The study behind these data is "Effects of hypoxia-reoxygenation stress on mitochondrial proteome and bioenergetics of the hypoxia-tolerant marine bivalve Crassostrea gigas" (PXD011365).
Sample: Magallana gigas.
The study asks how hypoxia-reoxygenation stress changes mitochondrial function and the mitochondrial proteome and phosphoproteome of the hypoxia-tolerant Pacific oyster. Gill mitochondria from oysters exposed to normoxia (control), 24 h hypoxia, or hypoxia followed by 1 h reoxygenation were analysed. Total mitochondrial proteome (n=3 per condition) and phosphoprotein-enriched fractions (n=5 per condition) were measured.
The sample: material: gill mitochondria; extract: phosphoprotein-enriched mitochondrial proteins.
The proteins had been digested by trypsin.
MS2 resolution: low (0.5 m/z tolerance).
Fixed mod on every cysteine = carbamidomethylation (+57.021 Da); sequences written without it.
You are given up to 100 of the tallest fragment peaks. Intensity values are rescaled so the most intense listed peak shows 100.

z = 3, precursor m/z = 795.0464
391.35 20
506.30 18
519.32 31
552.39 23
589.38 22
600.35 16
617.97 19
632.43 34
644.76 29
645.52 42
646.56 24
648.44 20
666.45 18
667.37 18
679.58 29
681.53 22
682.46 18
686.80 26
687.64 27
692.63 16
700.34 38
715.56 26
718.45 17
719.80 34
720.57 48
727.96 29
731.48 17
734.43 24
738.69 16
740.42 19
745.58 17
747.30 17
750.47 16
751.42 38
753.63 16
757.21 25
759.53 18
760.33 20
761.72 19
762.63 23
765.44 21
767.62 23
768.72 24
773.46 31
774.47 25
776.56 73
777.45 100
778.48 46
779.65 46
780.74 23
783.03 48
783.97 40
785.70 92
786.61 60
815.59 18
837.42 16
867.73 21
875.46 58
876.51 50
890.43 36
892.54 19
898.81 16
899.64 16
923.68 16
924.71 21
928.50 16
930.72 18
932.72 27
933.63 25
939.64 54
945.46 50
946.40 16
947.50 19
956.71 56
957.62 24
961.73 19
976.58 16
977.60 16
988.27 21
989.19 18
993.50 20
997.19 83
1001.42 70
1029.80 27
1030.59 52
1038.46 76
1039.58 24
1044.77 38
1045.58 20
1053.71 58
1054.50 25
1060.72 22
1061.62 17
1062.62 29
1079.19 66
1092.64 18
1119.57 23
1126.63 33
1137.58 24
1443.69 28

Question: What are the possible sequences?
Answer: NYIDPDNIFGNNNLM(+15.99)IGDSKL (confidence 0.99)

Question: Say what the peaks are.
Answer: 391.35 = b3; 506.30 = b4; 519.32 = y5; 617.97 = y11^2; 632.43 = y6 or b11^2; 700.34 = b6-H2O; 718.45 = b6; 719.80 = y13^2; 776.56 = y14^2; 892.54 = y8; 939.64 = y17^2; 945.46 = b8; 946.40 = b8 M+1; 961.73 = b17^2; 997.19 = y18^2; 1053.71 = y19^2; 1062.62 = b19^2; 1092.64 = b9; 1126.63 = b20^2

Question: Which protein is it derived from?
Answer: Alkylglycerone-phosphate synthase (A0A8W8NCV6), residues 600 to 620; the same sequence is also encoded elsewhere (other genes: 1).